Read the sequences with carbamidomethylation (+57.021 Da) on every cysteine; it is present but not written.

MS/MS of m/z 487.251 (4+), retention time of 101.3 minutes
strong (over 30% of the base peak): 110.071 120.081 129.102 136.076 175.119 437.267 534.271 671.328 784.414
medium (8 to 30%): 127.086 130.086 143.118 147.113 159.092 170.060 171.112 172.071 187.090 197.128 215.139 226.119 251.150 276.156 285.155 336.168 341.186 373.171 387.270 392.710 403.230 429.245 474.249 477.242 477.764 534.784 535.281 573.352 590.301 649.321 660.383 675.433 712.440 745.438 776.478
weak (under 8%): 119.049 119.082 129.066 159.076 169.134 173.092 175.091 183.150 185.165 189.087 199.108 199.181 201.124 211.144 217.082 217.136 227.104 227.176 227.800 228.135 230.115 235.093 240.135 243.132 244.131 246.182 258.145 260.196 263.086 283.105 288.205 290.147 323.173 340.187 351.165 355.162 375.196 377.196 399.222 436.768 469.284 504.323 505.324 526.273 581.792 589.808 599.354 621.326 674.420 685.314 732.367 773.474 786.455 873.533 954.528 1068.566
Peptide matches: {"DKELYTQNGILHMLDR": 0.99}
Matched intensity: 52%
Bond coverage: 11 of 15
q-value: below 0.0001
Protein: RNA polymerase II subunit A C-terminal domain phosphatase SSU72 (Ssu72, Q9CY97)
Protein positions: 72-87
Residues whose order the peaks leave open: D1-K2, L4-Y5, T6-Q7, G9-I10
Explained peaks: 136.076 [Imm-Y]; 534.271 [y_4+]; 671.328 [y_5+]; 110.071 [Imm-H]; 175.119 [y_1+]; 784.414 [y_6+]; 336.168 [y_5++]; 590.301 [y_10-NH3++]; 403.230 [y_3+]; 172.071 [internal NG]; 392.710 [y_6++]; 535.281 [y_9++ isotope]; 477.764 [y_8++]; 649.321 [b_5+]; 534.784 [y_9++]; 373.171 [b_3+]; 187.090 [b_3++]; 215.139 [internal EL-CO]; 285.155 [internal NGI]; 251.150 [internal LH]; 226.119 [b_2-H2O+]; 171.112 [internal GI]; 143.118 [internal GI-CO]; 258.145 [internal KE]; 526.273 [y_9-NH3++]; 244.131 [b_2+]; 227.176 [internal IL]; 355.162 [b_3-H2O+]; 243.132 [internal EL]; 240.135 [internal KE-H2O]; 227.104 [b_2-NH3+]; 621.326 [a_5+]; 199.181 [internal IL-CO]; 954.528 [y_8+]; 290.147 [y_2+]; 230.115 [internal TQ]; 581.792 [b_10++]; 589.808 [y_10-H2O++]; 1068.566 [y_9+]

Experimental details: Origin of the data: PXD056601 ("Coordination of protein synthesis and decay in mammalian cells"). Sampled organism(s): Mus musculus. Proteins were proteolysed with trypsin. Fragmentation: HCD; instrument: Orbitrap Exploris 480.